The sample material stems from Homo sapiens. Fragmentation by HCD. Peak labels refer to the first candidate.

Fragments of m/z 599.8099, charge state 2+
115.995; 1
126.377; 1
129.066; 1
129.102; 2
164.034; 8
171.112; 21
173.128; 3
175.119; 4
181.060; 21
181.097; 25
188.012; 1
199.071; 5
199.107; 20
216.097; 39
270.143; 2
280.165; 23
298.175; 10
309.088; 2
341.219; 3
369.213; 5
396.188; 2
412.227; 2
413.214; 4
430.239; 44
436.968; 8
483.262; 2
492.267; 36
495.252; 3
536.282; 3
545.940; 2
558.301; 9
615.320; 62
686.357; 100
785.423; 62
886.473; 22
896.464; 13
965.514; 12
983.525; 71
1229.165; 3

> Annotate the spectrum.
- y1 +R, 175.119
- y4 +PSA, 430.239
- y5 +Q, 558.301
- y6 +G, 615.320
- y7 +A, 686.357
- y8 +V, 785.423
- y9 +T, 886.473
- y10 +P, 983.525
- y10²⁺, 492.267
- b2 +SQ, 216.097
- y4-H2O, 412.227
- y4-NH3, 413.214
- y10-H2O, 965.514
- y10-H2O²⁺, 483.262
- b2-NH3, 199.071
- b4-H2O, 396.188
- b5-H2O, 495.252
- int AG, 129.066
- int VA, 171.112
- int PT-H2O, 181.097
- int PT, 199.107
- int PTV-H2O, 280.165
- int PTV, 298.175
- int PTVA, 369.213

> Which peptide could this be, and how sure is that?
SQPTVAGQPSAR
ID confidence: almost certain
Other contenders: none in contention

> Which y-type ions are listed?
y1, y4, y5, y6, y7, y8, y9 and y10.

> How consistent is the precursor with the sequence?
Using the theoretical m/z of 599.8124, one obtains an error of -4.1 ppm.